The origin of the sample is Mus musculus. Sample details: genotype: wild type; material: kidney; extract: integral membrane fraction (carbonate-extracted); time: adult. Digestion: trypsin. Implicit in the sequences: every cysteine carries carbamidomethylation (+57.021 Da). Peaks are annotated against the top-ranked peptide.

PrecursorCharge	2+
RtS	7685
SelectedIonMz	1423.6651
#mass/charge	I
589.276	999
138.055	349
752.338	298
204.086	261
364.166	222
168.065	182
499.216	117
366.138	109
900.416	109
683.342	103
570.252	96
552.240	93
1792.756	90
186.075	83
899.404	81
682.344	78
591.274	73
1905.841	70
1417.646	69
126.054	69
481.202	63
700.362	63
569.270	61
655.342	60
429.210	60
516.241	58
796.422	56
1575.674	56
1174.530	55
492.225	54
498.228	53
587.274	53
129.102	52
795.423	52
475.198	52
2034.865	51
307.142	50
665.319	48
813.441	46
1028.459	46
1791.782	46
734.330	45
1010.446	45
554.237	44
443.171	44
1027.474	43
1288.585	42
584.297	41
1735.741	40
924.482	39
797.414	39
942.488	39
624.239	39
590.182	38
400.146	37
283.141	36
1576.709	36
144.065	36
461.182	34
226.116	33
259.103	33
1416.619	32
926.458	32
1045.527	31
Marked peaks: y2 = 307.14; y3 = 364.17; y4 = 492.23; y5 = 589.28; y6 = 752.34; y7 = 899.40; y8 = 1027.47; y9 = 1174.53; y10 = 1288.59; y12 = 1416.62; y16 = 1791.78; b6 = 516.24; b7 = 587.27; b8 = 700.36; b9 = 813.44; b10 = 942.49; y1-H2O = 129.10; y4-NH3 = 475.20; y8-NH3 = 1010.45; b5-NH3 = 400.15; b6-H2O = 498.23; b6-NH3 = 499.22; b7-H2O = 569.27; b7-NH3 = 570.25; b8-H2O = 682.34; b8-NH3 = 683.34; b9-H2O = 795.42; b9-NH3 = 796.42; b10-H2O = 924.48; internal PQ = 226.12; internal SGN = 259.10; internal PQG = 283.14; internal PQGC = 443.17
Putative peptide: GTSGNVALLELGCGTGANFQFYPQGCK
Estimated confidence: firm
Other possibilities: none
Modifications: only the fixed ones; Monoisotopic mass: 2845.3163 Da; Intensity explained: 57%; Bonds covered: 16 of 26; From protein: Thiol S-methyltransferase TMT1B (Tmt1b, Q9DD20); Residues: 67-93; Protein's organism: Mus musculus; Observed mass: 2845.316 Da